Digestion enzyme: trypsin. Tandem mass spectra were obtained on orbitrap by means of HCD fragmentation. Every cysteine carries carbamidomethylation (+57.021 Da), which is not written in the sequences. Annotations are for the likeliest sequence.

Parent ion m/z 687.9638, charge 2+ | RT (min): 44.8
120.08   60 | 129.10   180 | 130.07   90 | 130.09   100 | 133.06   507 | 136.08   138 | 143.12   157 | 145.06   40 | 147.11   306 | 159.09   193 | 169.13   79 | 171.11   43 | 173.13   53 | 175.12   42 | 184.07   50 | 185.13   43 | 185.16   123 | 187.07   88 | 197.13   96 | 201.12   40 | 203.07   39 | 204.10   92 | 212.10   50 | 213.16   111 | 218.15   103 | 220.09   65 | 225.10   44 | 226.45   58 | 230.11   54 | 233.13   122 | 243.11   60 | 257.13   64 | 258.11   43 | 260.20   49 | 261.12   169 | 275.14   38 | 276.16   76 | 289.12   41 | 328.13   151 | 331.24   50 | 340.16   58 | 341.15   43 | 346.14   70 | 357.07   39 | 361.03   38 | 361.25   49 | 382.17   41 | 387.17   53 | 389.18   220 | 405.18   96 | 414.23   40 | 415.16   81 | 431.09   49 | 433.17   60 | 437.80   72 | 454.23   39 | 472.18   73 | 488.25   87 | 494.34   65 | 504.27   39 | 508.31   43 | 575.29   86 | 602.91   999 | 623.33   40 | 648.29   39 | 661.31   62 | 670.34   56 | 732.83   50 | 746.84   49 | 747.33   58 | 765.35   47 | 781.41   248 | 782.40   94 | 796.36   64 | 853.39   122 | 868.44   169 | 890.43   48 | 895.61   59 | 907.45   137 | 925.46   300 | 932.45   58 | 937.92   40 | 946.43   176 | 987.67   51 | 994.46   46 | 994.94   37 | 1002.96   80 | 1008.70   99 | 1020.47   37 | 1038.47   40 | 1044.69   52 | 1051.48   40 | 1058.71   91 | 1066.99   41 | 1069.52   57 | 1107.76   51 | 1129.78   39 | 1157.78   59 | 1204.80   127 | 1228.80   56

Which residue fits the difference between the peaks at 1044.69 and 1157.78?
Here the gap is 113.09, a match for leucine or isoleucine (L/I) with its residue mass of 113.08.

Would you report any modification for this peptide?
None.

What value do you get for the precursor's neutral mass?
It is 1373.913 Da, since (m/z − 1.00728) × 2 gives that value.

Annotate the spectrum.
147.11 y(1) +K
218.15 y(2) +A
331.24 y(3) +L
895.61 y(8)
1008.70 y(9) +I
1107.76 y(10) +V
602.91 y(11)(2+) +P
171.11 b(2) +GI
1044.69 b(10)
1157.78 b(11) +L
129.10 y(1)-H2O
130.09 y(1)-NH3
201.12 y(2)-NH3
143.12 a(2)
1129.78 a(11)

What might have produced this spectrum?
GIPVILRPVVLAK
Probability: 99%

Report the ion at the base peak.
m/z 602.91 is identified as y(11)(2+), representing the last 11 residues (PVILRPVVLAK), charge 2+.

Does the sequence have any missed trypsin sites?
No site was missed.